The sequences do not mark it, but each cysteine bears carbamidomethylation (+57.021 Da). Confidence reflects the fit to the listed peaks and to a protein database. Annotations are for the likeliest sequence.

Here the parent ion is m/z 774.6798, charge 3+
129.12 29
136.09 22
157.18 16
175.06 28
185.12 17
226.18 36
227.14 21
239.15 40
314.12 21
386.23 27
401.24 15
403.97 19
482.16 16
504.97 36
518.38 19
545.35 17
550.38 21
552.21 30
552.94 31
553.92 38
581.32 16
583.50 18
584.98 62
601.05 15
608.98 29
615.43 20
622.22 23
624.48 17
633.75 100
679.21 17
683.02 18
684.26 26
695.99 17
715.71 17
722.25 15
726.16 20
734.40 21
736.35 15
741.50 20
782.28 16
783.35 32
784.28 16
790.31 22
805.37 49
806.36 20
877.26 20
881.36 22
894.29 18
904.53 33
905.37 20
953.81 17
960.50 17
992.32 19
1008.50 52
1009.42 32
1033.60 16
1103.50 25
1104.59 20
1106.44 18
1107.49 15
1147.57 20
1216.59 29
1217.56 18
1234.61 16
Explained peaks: 136.09 imm Y, 175.06 y1, 239.15 b2, 386.23 y3, 482.16 b4, 504.97 y9-H3PO4++, 552.21 b9++, 553.92 y9++, 581.32 b5, 608.98 b10++, 684.26 y6-H3PO4 or b18-H3PO4+++, 782.28 y6, 783.35 y7-H3PO4, 784.28 y7-H3PO4 isotope, 881.36 y7, 1008.50 b17-H2O++ or y9-H3PO4, 1009.42 y8, 1033.60 y17-H2O++, 1103.50 b9, 1104.59 b9 isotope, 1106.44 y9, 1107.49 y9 isotope, 1216.59 b10, 1217.56 b10 isotope
Candidates, best first:
1) THDKVEDYDLPQVNDS[Phospho]PNR [99%]
Modifications: phosphorylation on S16; Calculated monoisotopic mass: 2320.9961 Da; Precursor mass error: +9.2 ppm; Intensity explained: 40%; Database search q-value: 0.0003; Source protein: Auxilin-like clathrin uncoating factor SWA2 (SWA2, Q06677); Order not shown by the fragments: T1-H2, D3-K4, E6-D9, N14-S16, P17-N18

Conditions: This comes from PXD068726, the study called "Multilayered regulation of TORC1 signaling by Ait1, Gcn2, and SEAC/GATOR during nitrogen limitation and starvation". Sample source (organism): Saccharomyces cerevisiae. Cleavage enzyme: trypsin. The peptides were measured on Orbitrap Fusion Lumos. Fragments were measured at unit resolution, so match them within 0.5 m/z.